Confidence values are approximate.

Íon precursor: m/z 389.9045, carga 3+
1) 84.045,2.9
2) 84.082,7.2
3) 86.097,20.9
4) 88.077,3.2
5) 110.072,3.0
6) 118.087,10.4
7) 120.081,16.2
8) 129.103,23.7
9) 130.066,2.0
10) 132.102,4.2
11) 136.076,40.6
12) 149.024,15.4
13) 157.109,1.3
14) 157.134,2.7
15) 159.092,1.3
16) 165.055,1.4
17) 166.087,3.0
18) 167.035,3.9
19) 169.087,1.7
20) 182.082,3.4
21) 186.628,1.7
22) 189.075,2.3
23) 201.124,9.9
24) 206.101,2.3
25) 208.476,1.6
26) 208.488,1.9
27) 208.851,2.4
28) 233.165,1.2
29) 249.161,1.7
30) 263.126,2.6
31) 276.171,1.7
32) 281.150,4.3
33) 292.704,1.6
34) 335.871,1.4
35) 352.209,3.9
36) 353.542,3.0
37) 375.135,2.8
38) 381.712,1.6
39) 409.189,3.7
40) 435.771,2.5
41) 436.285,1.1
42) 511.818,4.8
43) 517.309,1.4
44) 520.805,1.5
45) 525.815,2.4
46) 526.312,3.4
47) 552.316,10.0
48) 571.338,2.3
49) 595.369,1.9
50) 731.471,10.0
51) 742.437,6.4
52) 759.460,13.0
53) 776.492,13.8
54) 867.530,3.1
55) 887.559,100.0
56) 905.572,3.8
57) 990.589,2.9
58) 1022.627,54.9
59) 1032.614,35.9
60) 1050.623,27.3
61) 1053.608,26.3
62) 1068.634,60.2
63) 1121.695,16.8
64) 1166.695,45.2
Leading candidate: RRISVFKYV, 99%
Modified residues: none | Molecular formula: C55H90N16O12 | Calculated monoisotopic mass: 1166.6924 Da | Precursor mass error: -0.6 ppm | Explained intensity: 55% | From protein: Rhomboid domain-containing protein 2 (RHBDD2, Q6NTF9) | Protein positions: 224-232 | Organism: Homo sapiens | Measured neutral mass: 1166.692 Da
Peaks accounted for:
1) 84.045,2.9 "?"
2) 84.082,7.2 "Imm-K-NH3"
3) 86.097,20.9 "Imm-L/I"
4) 88.077,3.2 "?"
5) 110.072,3.0 "?"
6) 118.087,10.4 "y1"
7) 120.081,16.2 "Imm-F"
8) 129.103,23.7 "?"
9) 130.066,2.0 "?"
10) 132.102,4.2 "?"
11) 136.076,40.6 "Imm-Y"
12) 149.024,15.4 "?"
13) 157.109,1.3 "b2++"
14) 157.134,2.7 "?"
15) 159.092,1.3 "?"
16) 165.055,1.4 "?"
17) 166.087,3.0 "?"
18) 167.035,3.9 "?"
19) 169.087,1.7 "?"
20) 182.082,3.4 "?"
21) 186.628,1.7 "?"
22) 189.075,2.3 "?"
23) 201.124,9.9 "int. IS"
24) 206.101,2.3 "?"
25) 208.476,1.6 "?"
26) 208.488,1.9 "?"
27) 208.851,2.4 "?"
28) 233.165,1.2 "?"
29) 249.161,1.7 "?"
30) 263.126,2.6 "?"
31) 276.171,1.7 "int. FK"
32) 281.150,4.3 "y2"
33) 292.704,1.6 "?"
34) 335.871,1.4 "?"
35) 352.209,3.9 "?"
36) 353.542,3.0 "?"
37) 375.135,2.8 "?"
38) 381.712,1.6 "?"
39) 409.189,3.7 "?"
40) 435.771,2.5 "b7-NH3++"
41) 436.285,1.1 "?"
42) 511.818,4.8 "?"
43) 517.309,1.4 "?"
44) 520.805,1.5 "?"
45) 525.815,2.4 "b8++"
46) 526.312,3.4 "?"
47) 552.316,10.0 "?"
48) 571.338,2.3 "?"
49) 595.369,1.9 "b5-NH3"
50) 731.471,10.0 "a6"
51) 742.437,6.4 "b6-NH3"
52) 759.460,13.0 "b6"
53) 776.492,13.8 "?"
54) 867.530,3.1 "?"
55) 887.559,100.0 "b7"
56) 905.572,3.8 "?"
57) 990.589,2.9 "?"
58) 1022.627,54.9 "a8"
59) 1032.614,35.9 "b8-H2O"
60) 1050.623,27.3 "b8"
61) 1053.608,26.3 "?"
62) 1068.634,60.2 "?"
63) 1121.695,16.8 "?"
64) 1166.695,45.2 "?"

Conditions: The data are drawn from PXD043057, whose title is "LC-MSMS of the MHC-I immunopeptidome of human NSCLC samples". The sample was taken from Homo sapiens. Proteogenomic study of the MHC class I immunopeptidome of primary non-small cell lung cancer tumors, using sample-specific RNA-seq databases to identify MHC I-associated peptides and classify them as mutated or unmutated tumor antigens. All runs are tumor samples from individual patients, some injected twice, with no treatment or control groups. Experimental condition: material: lung tumor tissue; clinical group: non-small cell lung carcinoma; extract: MHC class I immunoprecipitation (W6/32), eluted peptides. Enzyme: none (no digestion step). Mass spectrometer used: orbitrap.